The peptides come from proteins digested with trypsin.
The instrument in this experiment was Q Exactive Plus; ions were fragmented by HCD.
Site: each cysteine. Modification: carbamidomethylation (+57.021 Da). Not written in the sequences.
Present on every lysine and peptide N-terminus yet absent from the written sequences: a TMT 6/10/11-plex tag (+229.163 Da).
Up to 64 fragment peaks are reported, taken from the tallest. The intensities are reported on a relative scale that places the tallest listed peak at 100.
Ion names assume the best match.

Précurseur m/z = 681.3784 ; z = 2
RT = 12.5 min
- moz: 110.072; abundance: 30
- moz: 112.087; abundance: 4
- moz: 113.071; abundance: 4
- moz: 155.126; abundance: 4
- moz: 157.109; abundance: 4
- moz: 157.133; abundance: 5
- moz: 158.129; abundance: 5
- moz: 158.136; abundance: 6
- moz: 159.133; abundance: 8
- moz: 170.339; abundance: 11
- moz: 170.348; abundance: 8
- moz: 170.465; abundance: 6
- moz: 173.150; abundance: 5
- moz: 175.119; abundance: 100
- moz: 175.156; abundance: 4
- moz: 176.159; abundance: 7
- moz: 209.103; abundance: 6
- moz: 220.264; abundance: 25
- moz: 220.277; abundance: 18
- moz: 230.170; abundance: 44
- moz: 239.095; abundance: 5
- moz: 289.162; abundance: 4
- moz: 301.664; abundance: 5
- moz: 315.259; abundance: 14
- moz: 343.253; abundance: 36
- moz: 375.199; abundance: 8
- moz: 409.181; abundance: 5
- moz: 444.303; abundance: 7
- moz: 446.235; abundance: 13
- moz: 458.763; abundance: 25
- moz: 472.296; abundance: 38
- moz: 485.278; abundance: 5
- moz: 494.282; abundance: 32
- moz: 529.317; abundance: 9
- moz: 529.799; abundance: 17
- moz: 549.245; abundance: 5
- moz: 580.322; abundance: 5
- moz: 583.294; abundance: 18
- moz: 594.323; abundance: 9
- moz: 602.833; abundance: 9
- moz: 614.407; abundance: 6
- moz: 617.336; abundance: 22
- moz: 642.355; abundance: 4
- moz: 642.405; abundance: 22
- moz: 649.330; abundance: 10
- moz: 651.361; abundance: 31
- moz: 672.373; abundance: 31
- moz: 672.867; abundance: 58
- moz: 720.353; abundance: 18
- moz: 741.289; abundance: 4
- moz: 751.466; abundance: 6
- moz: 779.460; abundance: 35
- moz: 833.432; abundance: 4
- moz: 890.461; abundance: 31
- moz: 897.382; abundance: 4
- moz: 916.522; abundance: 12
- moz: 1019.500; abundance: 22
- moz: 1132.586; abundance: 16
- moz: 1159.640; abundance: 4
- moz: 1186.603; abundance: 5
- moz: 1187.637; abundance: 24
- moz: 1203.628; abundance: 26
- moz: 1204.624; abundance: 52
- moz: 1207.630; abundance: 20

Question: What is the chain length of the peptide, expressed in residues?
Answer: Peptide length = 10 residues.

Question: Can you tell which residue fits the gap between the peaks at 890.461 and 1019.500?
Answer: Measured gap 129.039 versus residue mass 129.043: a match to glutamate (E).

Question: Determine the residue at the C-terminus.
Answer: The residue is arginine (R).

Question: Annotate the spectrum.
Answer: {"y1": 175.119, "y3": 375.199, "y4": 446.235, "y5": 583.294, "y6": 720.353, "y7": 833.432, "y8": 890.461, "y9": 1019.500, "b1": 343.253, "b2": 472.296, "b3": 529.317, "b4": 642.405, "b5": 779.460, "b6": 916.522, "b6^2": 458.763, "b7^2": 494.282, "b8^2": 529.799, "b9": 1187.637, "b9^2": 594.323, "y1-H2O": 157.109, "b7-H2O^2": 485.278, "a1": 315.259, "a2": 444.303, "a4": 614.407, "a5": 751.466, "a9": 1159.640, "precursor-H2O^2": 672.373, "precursor-NH3^2": 672.867, "int. HA": 209.103, "int. HAAE": 409.181, "imm. H": 110.072, "imm. R-NH3": 112.087, "tag ion": 230.170}

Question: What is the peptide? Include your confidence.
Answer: LEGLHHAAER
Conf.: secure, 99%

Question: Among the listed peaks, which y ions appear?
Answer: y1, y3, y4, y5, y6, y7, y8 and y9.

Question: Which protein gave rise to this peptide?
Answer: HAMP domain-containing protein (E8L03_16170, A0ABX6NJH4), residues 427 to 436 (not unique: other genes encoding it, 1).

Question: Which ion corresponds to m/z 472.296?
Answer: Ion: b2. m/z: 472.296. Corresponds to the first 2 residues (LE), charge 1+.